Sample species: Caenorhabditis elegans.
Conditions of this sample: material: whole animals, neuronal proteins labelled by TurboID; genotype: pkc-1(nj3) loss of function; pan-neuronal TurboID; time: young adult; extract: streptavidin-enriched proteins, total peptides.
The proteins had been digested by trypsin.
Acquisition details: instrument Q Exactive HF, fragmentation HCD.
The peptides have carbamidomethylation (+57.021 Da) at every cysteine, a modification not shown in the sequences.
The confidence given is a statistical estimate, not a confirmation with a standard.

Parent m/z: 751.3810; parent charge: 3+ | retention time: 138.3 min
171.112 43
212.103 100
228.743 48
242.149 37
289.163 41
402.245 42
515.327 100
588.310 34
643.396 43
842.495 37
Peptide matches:
1. VAAFAQFGSDLDASTQQLLNR [highly likely, 90%]
Explained intensity: 65%
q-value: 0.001
Organism: Caenorhabditis elegans
Cleavage: one end was not made by the enzyme
Labelled peaks:
- y4, 515.327
- y5, 643.396
- b2, 171.112
- y3, 402.245
- y2, 289.163
- b3, 242.149
- b6, 588.310